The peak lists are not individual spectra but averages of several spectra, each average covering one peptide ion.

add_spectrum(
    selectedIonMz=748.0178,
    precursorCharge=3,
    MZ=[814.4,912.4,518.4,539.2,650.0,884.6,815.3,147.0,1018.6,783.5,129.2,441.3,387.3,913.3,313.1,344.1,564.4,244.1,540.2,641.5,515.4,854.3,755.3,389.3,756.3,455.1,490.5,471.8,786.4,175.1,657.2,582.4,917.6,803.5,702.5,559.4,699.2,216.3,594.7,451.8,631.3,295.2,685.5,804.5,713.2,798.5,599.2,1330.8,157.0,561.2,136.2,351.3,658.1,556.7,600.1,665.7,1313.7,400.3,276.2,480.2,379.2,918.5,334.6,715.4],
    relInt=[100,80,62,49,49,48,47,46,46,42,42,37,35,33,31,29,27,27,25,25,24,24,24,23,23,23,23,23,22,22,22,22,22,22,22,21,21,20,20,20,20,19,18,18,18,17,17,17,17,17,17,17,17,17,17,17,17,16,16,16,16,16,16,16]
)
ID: RSS[Phospho]AGPFEPSQTNTAIEIEK (moderate, 75%); else RS[Phospho]SAGPFEPSQTNTAIEIEK (very low, 20%)
Localization is not certain.
Peak identities for the leading candidate:
- 129.2: a1+ or y1-H2O+
- 147.0: y1+
- 216.3: a2+
- 244.1: b2+
- 276.2: y2+
- 389.3: y3+
- 441.3: b5-H3PO4+
- 518.4: y4+
- 539.2: b5+
- 631.3: y5+
- 702.5: y6+
- 715.4: p-H3PO4+++
- 783.5: b7+
- 786.4: y7-NH3+
- 803.5: y7+
- 912.4: b8+
- 913.3: b8+ 13C
- 917.6: y8+
- 918.5: y8+ 13C
- 1018.6: y9+
- 1313.7: y12-NH3+
- 1330.8: y12+

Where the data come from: The sample comes from Zea mays. The fragments were produced by HCD. Expect fragment mass errors of up to 0.5 m/z.